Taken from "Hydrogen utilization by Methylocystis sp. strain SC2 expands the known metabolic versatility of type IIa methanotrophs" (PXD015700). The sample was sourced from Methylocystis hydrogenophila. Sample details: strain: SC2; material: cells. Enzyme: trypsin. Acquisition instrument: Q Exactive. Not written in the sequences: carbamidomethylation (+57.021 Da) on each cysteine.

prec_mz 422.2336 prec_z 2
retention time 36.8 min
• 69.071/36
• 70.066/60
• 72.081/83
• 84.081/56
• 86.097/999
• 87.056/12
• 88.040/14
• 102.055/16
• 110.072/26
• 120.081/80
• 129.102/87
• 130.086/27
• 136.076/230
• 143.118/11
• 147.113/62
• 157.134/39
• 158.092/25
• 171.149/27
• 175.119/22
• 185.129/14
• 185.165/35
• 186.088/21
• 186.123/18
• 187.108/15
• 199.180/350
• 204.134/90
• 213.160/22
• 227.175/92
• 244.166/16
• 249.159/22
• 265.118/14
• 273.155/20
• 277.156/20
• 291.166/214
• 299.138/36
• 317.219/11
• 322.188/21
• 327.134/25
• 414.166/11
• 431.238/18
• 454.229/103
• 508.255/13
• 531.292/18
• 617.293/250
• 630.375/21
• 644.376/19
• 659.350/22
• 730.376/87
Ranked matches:
  ILYYSGK: very strong
Mods: none
Monoisotopic mass: 842.4538 Da
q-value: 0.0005
Precursor neutral mass: 842.453 Da
Residues whose order the peaks leave open: none
Peaks accounted for: imm K-NH3 = 84.08, imm L/I = 86.10, y1-H2O = 129.10, y1-NH3 = 130.09, imm Y = 136.08, y1 = 147.11, y2-H2O = 186.12, y2-NH3 = 187.11, a2 = 199.18, y2 = 204.13, b2 = 227.18, int. LY-CO = 249.16, y3-H2O = 273.16, int. LY = 277.16, y3 = 291.17, int. YY-CO = 299.14, int. YY = 327.13, int. YYS = 414.17, y4 = 454.23, y5 = 617.29, y6 = 730.38